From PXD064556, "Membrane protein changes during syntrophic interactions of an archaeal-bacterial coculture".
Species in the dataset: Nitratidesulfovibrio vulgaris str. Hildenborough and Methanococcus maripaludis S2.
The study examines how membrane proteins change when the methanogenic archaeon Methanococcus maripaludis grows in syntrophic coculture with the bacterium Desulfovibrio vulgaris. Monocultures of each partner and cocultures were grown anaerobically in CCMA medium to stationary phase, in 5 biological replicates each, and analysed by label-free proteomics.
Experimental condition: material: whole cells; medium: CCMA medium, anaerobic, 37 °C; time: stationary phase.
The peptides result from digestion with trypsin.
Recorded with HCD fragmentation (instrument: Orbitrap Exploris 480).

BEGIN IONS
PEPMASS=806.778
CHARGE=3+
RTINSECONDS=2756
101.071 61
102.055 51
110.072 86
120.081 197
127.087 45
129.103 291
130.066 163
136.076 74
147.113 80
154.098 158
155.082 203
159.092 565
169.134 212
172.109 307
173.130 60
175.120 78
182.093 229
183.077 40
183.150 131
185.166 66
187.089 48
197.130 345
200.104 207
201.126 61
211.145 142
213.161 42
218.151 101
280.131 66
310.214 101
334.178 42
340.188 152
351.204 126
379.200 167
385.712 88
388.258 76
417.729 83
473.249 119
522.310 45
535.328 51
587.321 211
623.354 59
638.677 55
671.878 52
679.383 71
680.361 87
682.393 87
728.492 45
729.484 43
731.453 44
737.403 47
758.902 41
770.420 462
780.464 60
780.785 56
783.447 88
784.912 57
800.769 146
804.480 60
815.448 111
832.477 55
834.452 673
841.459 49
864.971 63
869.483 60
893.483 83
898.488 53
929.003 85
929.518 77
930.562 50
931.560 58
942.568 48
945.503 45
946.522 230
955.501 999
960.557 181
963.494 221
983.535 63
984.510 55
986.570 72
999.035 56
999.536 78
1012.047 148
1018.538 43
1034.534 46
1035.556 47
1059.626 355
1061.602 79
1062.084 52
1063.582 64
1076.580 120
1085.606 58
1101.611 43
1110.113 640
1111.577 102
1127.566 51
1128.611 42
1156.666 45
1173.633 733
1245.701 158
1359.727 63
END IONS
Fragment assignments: 175.120 is y1 | 522.310 is y4 | 737.403 is y6 | 834.452 is y7 | 417.729 is y7(2+) | 963.494 is y8 | 1076.580 is y9 | 1173.633 is y10 | 587.321 is y10(2+) | 680.361 is y11(2+) | 731.453 is b7 | 960.557 is b9 | 1059.626 is b10 | 1245.701 is b11 | 623.354 is b11(2+) | 671.878 is b12(2+) | 473.249 is y8-H2O(2+) | 784.912 is y13-H2O(2+) | 211.145 is b2-NH3 | 832.477 is b15-H2O(2+) | 340.188 is PLE internal | 101.071 is Q immonium | 102.055 is E immonium | 120.081 is F immonium | 159.092 is W immonium
Candidates: {"KVGVLSFTQVWPLEPSQFLSR": "high"}
Theoretical neutral mass: 2417.3107 Da; Intensity explained: 34%; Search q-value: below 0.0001; Protein's organism: Nitratidesulfovibrio vulgaris; Order not fixed by the main ion series: K1-F7, T8-Q9, S16-Q17, F18-S20
Likely co-fragmented peptide: SFVLKEPDRMVVDLVGAWTVNVPTVPSNR (4+, m/z 807.19): 334.178 is b3 | 770.420 is y7 | 869.483 is y8 | 983.535 is y9